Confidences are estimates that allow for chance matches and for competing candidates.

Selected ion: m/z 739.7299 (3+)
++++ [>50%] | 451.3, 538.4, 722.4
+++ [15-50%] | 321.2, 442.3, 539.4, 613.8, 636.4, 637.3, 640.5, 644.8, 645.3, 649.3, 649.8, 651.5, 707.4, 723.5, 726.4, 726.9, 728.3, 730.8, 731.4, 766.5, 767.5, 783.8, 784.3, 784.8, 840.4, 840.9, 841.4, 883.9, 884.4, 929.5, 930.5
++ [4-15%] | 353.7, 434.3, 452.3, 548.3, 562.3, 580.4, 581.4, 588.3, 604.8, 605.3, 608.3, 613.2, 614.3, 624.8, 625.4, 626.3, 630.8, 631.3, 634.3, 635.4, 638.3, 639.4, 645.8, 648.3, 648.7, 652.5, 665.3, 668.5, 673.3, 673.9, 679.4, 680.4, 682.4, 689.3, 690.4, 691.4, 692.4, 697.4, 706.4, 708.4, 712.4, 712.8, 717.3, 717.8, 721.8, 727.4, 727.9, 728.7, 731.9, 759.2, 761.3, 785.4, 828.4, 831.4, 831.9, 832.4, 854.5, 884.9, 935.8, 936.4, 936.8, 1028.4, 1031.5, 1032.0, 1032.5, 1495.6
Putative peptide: EK[+304.2071]EPEEELYDLSK[+304.2071] 99%
Chemical formula: C86[13C]14H159N17[15N]4O34; Monoisotopic mass: 2216.1709 Da; From protein: Fermitin family homolog 3 (FERMT3, Q86UX7); Protein's organism: Homo sapiens; Precursor neutral mass: 2216.168 Da; Order not fixed by the main ion series: E1-K2, P4-E7
Labelled peaks:
ion	m/z
y1-NH3	434.3
y1	451.3
y1 iso1	452.3
y2	538.4
y2 iso1	539.4
b2	562.3
b7^2+	588.3
b8^2+	644.8
y3	651.5
y3 iso1	652.5
b3	691.4
y9-H2O^2+	706.4
b9^2+	726.4
y4	766.5
y4 iso1	767.5
b10^2+	784.3
y11^2+	828.4
b11-H2O^2+	831.4
b11^2+	840.9
b12^2+	884.4
y5	929.5
y5 iso1	930.5

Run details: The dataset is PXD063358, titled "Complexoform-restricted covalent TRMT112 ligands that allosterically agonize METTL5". The specimen is from Homo sapiens. Sample details: strain: Ramos; material: cells; extract: streptavidin enrichment of probe-labelled proteins (protein-directed ABPP); method: TMT multiplex, MS3, Orbitrap; multiplexed conditions: DMSO or competitors FWG-1A, FWG-1B, FWG-2A, FWG-2B (50 µM, 3 h) followed by alkyne probes FWG-3A, FWG-3B, FWG-4A, FWG-4B (10 µM, 1 h); fraction: 04. The protease used was trypsin. Ions fragmented via CID. The fragment scans are low resolution (about ±0.5 m/z).